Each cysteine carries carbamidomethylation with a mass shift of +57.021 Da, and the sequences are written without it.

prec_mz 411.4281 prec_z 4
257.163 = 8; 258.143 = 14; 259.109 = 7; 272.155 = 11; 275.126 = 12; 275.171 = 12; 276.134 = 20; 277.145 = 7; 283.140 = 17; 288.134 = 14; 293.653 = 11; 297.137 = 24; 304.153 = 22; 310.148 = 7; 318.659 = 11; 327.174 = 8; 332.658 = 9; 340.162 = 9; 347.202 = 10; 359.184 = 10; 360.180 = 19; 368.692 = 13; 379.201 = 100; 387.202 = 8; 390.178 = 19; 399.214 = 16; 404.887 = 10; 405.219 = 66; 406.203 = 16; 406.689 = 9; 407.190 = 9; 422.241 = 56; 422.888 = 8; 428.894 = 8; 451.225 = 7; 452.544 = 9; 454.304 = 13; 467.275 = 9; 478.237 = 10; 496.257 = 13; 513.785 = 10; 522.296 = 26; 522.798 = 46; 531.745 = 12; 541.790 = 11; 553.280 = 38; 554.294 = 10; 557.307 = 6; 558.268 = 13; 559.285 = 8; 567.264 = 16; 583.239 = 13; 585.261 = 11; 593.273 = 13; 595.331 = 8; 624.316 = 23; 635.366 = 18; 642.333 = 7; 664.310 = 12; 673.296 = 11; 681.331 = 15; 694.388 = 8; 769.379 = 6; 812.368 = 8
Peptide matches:
* GDDFKDDDEKAMEK 0.60
* anything else 0.40
Precursor neutral mass: 1641.683 Da
Fragment matches:
y2-H2O: 258.14
b10^2: 583.24
y4: 478.24
y6-H2O^2: 359.18
y11^3: 452.54
y3: 407.19
Likely interfering peptide: KHETNAMFQK, 3+, precursor 411.87. Ions: y2 275.17, y3 422.24, y4 553.28, y5 624.32, b6 681.33, b7 812.37

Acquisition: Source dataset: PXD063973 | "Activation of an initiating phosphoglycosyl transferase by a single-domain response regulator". The sample is from Myxococcus xanthus DK 1622. Recorded for this sample: strain: DK1622 background; material: cells. Proteins were subjected to digestion with trypsin. These are HCD spectra acquired on Orbitrap Exploris 480.